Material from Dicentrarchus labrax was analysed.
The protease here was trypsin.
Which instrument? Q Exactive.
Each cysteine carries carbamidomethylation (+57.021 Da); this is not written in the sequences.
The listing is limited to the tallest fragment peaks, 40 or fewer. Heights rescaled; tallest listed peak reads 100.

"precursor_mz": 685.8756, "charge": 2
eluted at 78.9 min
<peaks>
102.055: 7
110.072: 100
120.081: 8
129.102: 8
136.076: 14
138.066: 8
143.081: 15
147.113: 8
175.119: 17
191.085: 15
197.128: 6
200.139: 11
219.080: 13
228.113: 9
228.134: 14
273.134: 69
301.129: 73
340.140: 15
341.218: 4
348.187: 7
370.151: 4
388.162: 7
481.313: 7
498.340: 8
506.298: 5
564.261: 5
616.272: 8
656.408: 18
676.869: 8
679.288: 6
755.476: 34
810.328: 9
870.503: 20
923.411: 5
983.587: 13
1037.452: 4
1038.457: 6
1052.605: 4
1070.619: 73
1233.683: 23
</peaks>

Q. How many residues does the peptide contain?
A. Its length is 12 residues.

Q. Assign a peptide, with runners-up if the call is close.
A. HYSLDVSAPLLR (confidence 99%)

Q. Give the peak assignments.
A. 110.07 [H immonium]; 136.08 [Y immonium]; 175.12 [y1]; 273.13 [a2]; 301.13 [b2]; 370.15 [b3-H2O]; 388.16 [b3]; 481.31 [y4-NH3]; 498.34 [y4]; 616.27 [b5]; 656.41 [y6]; 676.87 [prec-H2O 2+]; 755.48 [y7]; 870.50 [y8]; 983.59 [y9]; 1052.61 [y10-H2O]; 1070.62 [y10]; 1233.68 [y11]
Probable co-eluting peptide: SMINLMDTDGSGK/2 at m/z 684.81, with 147.11 [y1]; 219.08 [b2]; 348.19 [y4]; 564.26 [y6]; 679.29 [y7]; 810.33 [y8]; 923.41 [y9]; 1037.45 [y10]